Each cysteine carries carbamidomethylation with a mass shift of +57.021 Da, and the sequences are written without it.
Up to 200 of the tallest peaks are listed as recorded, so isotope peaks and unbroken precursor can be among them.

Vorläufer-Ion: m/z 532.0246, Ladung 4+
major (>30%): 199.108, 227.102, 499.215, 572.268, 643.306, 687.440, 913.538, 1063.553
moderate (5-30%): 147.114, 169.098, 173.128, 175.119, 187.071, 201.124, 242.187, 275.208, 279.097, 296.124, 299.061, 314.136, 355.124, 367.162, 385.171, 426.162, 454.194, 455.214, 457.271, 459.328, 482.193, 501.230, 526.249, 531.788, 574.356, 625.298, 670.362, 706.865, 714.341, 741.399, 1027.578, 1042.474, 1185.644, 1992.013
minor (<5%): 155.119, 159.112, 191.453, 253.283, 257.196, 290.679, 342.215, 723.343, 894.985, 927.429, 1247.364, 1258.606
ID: AKEGDAAAPESANPELDALKK
ID confidence: 0.99
Chemical formula: C90H149N25O34
Intensity explained: 71%
Bond coverage: 12 of 20
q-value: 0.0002
Organism: Verticillium dahliae
Residues whose order the peaks leave open: A1-D5, P9-E10, S11-A12, P14-E15, A18-L19
Assignments: y1 (147.114); y2 (275.208); y4 (459.328); y5 (574.356); y6 (687.440); y8 (913.538); y8^2+ (457.271); y9 (1027.578); y11 (1185.644); b5 (501.230); b6 (572.268); b7 (643.306); b8 (714.341); y2-H2O (257.196); b7-H2O (625.298); int. AP (169.098); int. EG (187.071); int. PE-CO (199.108); int. PE (227.102); int. LK (242.187); int. PES-H2O (296.124); int. PES (314.136); int. APES (385.171); int. PELD (455.214); int. PESAN (499.215); int. PELDA (526.249)

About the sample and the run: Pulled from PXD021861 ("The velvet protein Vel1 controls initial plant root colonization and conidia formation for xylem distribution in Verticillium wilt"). The specimen is from Verticillium dahliae JR2. Experimental condition: strain: JR2; material: mycelium; medium: potato dextrose medium; time: 72 h growth; extract: GFP-Trap affinity pull-down. Proteolysis: trypsin. The spectra were recorded on Q Exactive HF. Multiply charged fragments may be listed at their singly charged m/z, since the data were charge-deconvoluted.